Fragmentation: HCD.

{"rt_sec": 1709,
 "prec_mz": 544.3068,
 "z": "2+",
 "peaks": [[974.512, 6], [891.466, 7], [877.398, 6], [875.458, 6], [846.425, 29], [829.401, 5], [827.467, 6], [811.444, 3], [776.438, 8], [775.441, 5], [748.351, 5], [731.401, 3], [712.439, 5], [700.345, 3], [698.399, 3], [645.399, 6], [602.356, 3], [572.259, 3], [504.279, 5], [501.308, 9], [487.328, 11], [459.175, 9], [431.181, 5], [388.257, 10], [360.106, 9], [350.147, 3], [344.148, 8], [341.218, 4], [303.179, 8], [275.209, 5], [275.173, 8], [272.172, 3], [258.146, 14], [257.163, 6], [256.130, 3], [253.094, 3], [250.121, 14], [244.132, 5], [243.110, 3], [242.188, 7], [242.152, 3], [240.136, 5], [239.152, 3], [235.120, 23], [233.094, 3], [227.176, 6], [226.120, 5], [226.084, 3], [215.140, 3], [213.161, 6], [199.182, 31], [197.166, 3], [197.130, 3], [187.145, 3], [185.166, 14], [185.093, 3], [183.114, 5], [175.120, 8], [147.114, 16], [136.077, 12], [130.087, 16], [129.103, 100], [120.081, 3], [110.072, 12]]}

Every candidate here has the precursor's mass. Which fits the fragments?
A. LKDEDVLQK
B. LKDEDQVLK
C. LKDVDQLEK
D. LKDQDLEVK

A. In terms of matched b and y ions, the counts are 9 for A, 7 for B, 5 for C and 5 for D.

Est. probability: 99%
Matched peaks: 129.103 y1-H2O; 130.087 y1-NH3; 147.114 y1; 235.120 b4-NH3^2; 242.188 b2; 257.163 y2-H2O; 258.146 y2-NH3; 275.173 y2; 341.218 VLQ internal; 344.148 EDV internal; 360.106 DED internal; 388.257 y3; 459.175 DEDV internal; 487.328 y4; 602.356 y5; 731.401 y6; 829.401 y7-NH3; 846.425 y7; 974.512 y8